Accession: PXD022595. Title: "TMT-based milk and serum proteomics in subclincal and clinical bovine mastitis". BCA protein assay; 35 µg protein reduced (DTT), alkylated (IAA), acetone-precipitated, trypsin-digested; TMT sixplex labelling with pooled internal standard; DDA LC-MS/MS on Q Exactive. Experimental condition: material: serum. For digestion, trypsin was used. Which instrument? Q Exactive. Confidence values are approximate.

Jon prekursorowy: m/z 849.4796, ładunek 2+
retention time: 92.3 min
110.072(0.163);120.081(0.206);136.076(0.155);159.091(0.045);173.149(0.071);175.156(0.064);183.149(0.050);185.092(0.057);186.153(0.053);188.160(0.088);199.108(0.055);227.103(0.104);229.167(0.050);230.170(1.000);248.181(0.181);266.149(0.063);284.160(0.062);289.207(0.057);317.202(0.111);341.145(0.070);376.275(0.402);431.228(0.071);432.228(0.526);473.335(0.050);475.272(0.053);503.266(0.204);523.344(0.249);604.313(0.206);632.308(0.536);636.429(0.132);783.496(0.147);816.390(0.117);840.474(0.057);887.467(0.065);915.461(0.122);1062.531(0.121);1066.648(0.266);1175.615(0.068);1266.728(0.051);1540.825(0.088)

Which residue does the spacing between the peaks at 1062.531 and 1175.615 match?
The separation is 113.084, consistent with leucine or isoleucine (L/I) at residue mass 113.084.

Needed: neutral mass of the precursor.
The value is 1696.945 Da, the product of (m/z − 1.00728) and 2.

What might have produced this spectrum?
[+229.1629]-SDAEPSVFLFK[+229.1629] (prob. 0.99)

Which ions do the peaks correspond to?
120.08 [imm. F], 185.09 [int. PS], 199.11 [int. EP-CO], 227.10 [int. EP], 230.17 [whole tag], 266.15 [int. PSV-H2O], 284.16 [int. PSV], 289.21 [a(1)], 317.20 [b(1)], 376.28 [y(1)], 431.23 [int. PSVF], 432.23 [b(2)], 475.27 [a(3)], 503.27 [b(3)], 523.34 [y(2)], 604.31 [a(4)], 632.31 [b(4)], 636.43 [y(3)], 783.50 [y(4)], 816.39 [b(6)], 840.47 [parent-H2O++], 887.47 [a(7)], 915.46 [b(7)], 1062.53 [b(8)], 1066.65 [y(7)], 1175.62 [b(9)], 1266.73 [y(9)]

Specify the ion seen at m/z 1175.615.
m/z 1175.615 is labelled b(9), which refers to the first 9 residues (SDAEPSVFL), charge 1+.